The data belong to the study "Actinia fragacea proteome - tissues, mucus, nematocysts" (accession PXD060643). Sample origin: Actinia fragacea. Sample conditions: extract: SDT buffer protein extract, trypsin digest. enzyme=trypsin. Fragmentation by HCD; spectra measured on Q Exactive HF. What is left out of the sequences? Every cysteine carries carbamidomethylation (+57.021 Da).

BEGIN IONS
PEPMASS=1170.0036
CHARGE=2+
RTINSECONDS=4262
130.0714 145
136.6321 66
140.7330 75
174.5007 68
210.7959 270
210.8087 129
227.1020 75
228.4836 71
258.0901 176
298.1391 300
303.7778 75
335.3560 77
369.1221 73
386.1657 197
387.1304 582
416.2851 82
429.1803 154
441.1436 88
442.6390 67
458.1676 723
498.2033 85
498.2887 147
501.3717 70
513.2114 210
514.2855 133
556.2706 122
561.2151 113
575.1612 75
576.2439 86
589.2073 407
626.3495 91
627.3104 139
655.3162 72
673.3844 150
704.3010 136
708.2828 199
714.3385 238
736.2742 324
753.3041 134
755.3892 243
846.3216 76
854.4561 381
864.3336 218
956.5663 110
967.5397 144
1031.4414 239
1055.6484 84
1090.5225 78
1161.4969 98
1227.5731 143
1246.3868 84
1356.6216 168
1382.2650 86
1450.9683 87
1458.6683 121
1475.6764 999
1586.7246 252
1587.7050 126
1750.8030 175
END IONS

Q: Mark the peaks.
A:
386.17 y3
556.27 y5
627.31 y6
714.34 y7
1031.44 y10
1475.68 y14
1750.80 y16
258.09 b2
387.13 b3
458.17 b4
589.21 b5
736.27 b6
864.33 b7
369.12 b3-H2O
846.32 b7-H2O
561.22 a5
708.28 a6
1161.50 precursor-NH3^2
227.10 internal-PE
298.14 internal-PEA
429.18 internal-PEAM
576.24 internal-PEAMF
704.30 internal-PEAMFQ

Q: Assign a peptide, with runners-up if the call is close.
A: CPEAMFQPSFLGMESAGIHET
Certainty: 99%

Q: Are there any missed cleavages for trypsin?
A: None were missed.

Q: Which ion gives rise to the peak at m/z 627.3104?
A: m/z 627.3104: y6, the last 6 residues (AGIHET), charge 1+.

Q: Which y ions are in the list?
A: y3, y5, y6, y7, y10, y14 and y16.